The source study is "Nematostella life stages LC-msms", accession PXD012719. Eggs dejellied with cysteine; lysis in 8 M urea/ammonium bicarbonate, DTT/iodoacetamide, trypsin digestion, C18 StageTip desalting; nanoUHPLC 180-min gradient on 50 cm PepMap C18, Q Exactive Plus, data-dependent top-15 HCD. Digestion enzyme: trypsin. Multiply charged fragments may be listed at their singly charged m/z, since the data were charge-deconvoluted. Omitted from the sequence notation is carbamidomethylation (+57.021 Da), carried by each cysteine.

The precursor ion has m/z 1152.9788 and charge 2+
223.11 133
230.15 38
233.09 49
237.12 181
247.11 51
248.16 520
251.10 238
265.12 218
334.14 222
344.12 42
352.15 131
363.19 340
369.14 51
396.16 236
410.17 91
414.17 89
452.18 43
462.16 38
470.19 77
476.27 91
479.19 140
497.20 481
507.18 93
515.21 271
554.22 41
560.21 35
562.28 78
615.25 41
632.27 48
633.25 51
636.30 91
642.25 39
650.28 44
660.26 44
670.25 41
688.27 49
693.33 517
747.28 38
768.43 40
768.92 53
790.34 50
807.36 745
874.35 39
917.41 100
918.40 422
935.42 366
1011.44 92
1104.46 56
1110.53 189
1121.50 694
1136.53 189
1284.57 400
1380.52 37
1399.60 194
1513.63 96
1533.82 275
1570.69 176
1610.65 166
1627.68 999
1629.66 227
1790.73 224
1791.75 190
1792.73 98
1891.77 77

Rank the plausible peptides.
YSYTYGGNDYWQNGCIDTK
Confidence: very high

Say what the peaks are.
248.16 (y2+), 363.19 (y3+), 476.27 (y4+), 636.30 (y5+), 693.33 (y6+), 807.36 (y7+), 935.42 (y8+), 1121.50 (y9+), 1284.57 (y10+), 1399.60 (y11+), 1513.63 (y12+), 1570.69 (y13+), 1627.68 (y14+), 1790.73 (y15+), 1891.77 (y16+), 251.10 (b2+), 414.17 (b3+), 515.21 (b4+), 230.15 (y2-H2O+), 790.34 (y7-NH3+), 917.41 (y8-H2O+), 918.40 (y8-NH3+), 1104.46 (y9-NH3+), 1610.65 (y14-NH3+), 233.09 (b2-H2O+), 396.16 (b3-H2O+), 497.20 (b4-H2O+), 660.26 (b5-H2O+), 223.11 (a2+), 237.12 (internal YT-CO), 247.11 (internal YT-H2O), 265.12 (internal YT), 334.14 (internal SYT-H2O), 344.12 (internal GGND), 352.15 (internal SYT)

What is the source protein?
Uncharacterized protein (NEMVEDRAFT_v1g233380, A7SMG5), residues 53 to 71.

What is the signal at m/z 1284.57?
Assignment for m/z 1284.57: y10+, i.e. the last 10 residues (YWQNGCIDTK), charge 1+.

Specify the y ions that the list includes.
y2, y3, y4, y5, y6, y7, y8, y9, y10, y11, y12, y13, y14, y15 and y16.